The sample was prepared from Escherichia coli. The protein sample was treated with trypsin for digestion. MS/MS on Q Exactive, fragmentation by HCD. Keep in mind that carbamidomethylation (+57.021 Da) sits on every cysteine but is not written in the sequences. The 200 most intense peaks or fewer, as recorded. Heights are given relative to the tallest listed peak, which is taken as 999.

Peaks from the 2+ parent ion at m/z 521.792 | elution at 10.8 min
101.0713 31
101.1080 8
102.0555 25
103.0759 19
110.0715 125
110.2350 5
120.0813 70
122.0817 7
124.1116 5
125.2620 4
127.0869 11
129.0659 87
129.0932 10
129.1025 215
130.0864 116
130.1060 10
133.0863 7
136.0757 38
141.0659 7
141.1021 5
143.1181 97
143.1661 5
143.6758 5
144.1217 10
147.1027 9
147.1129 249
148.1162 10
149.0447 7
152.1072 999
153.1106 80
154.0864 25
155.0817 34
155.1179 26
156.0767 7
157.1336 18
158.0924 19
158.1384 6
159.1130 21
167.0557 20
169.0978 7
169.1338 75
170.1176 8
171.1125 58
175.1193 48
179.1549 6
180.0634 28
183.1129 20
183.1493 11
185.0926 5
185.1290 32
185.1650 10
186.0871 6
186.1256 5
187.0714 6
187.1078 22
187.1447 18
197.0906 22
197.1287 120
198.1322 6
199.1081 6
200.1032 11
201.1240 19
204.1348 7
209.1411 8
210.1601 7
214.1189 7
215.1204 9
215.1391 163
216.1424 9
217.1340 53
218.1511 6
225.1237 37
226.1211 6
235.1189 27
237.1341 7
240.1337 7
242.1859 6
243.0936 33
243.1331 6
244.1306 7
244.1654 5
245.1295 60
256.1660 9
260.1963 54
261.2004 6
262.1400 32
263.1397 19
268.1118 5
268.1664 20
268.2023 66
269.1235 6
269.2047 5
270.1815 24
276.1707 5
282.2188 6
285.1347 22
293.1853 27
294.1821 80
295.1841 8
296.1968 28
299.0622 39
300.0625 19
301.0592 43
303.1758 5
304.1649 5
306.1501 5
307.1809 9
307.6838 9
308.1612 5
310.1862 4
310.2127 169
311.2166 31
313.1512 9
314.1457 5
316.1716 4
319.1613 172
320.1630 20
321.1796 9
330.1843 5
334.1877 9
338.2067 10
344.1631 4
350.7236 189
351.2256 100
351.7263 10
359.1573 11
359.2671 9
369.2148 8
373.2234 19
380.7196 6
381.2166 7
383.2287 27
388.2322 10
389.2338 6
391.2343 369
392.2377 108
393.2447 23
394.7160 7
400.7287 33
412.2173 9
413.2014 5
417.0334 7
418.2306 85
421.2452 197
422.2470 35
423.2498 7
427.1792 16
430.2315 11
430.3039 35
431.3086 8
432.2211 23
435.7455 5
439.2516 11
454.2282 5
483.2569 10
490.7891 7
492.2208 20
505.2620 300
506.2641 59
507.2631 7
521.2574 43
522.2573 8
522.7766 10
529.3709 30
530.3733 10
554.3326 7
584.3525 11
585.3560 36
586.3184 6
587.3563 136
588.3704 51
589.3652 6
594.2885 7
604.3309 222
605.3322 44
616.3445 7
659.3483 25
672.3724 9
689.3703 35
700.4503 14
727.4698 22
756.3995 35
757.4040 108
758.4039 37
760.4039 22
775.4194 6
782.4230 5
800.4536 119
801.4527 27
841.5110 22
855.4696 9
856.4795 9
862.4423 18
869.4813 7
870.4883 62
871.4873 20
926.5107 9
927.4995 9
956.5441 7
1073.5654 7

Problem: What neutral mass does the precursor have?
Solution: With 1.00728 as the proton mass, (m/z − 1.00728) × 2 = 1041.569 Da.

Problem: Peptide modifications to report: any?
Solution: Yes, it bears crotonylation on K3.

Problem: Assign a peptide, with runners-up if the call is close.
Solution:
1) EIK(+68.03)VSVGDK: almost certain

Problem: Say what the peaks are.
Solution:
- y5, 505.2620
- y1, 147.1129
- y6, 604.3309
- y1-18, 129.1025
- b3-18, 421.2452
- y3, 319.1613
- a2, 215.1391
- y7, 800.4536
- y1-17, 130.0864
- y4, 418.2306
- y5 13C, 506.2641
- y6 13C, 605.3322
- b2-18, 225.1237
- b3-18 13C, 422.2470
- y7^2, 400.7287
- y2, 262.1400
- int. K(+68.03)VS, 383.2287
- y7 13C, 801.4527
- a1, 102.0555
- y3 13C, 320.1630
- b3, 439.2516
- int. SVGD, 359.1573
- y1-18 13C, 130.1060
- y1 13C, 148.1162
- a2 13C, 216.1424
- immonium K, 101.1080
- b3-18 13C2, 423.2498
- y2-18, 244.1306
- y5 13C2, 507.2631
- y6-18, 586.3184
- b2, 243.1331